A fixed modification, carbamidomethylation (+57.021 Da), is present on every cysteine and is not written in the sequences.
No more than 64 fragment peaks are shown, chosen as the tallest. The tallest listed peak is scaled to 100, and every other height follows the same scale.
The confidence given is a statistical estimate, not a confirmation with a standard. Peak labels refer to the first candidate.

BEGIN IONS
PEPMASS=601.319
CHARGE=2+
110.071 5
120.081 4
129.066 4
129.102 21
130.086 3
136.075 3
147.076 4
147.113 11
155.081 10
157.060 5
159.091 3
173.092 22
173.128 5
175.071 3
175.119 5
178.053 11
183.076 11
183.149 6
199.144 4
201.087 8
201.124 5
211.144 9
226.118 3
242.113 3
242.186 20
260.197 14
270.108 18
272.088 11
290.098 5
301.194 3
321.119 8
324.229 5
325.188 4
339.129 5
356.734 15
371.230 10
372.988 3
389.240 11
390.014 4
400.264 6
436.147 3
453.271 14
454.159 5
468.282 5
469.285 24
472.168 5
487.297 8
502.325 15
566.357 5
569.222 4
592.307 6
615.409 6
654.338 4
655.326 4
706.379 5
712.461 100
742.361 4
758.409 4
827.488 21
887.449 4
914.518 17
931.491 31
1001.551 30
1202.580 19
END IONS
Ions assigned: 147.113 -> y1, 260.197 -> y2, 389.240 -> y3, 502.325 -> y4, 615.409 -> y5, 712.461 -> y6, 356.734 -> y6++, 827.488 -> y7, 914.518 -> y8, 1001.551 -> y9, 201.087 -> b2, 129.102 -> y1-H2O, 130.086 -> y1-NH3, 242.186 -> y2-H2O, 371.230 -> y3-H2O, 183.076 -> b2-H2O, 270.108 -> b3-H2O, 472.168 -> b5-H2O, 569.222 -> b6-H2O, 173.092 -> a2, 147.076 -> int SS-CO, 157.060 -> int SS-H2O, 175.071 -> int SS, 183.149 -> int PL-CO, 211.144 -> int PL, 272.088 -> int SSD-H2O, 290.098 -> int SSD, 324.229 -> int PLL, 453.271 -> int PLLE, 566.357 -> int PLLEL
Top candidate: EASSDPLLELK
Estimated probability: 0.99
Modifications: none; Chemical formula: C52H88N12O20; Calculated monoisotopic mass: 1200.6238 Da; Intensity explained: 66%; Bonds covered: 9 of 10; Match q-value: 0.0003; Neutral mass: 1200.623 Da

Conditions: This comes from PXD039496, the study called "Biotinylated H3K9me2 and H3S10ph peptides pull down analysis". The sample under study is from Mus musculus. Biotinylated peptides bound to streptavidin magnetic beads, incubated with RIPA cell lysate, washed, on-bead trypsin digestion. Digestion of the proteins employed trypsin. The experiment used Orbitrap Fusion Lumos as its mass spectrometer. Fragment m/z values are singly charged equivalents where a charge could be assigned, and as recorded otherwise.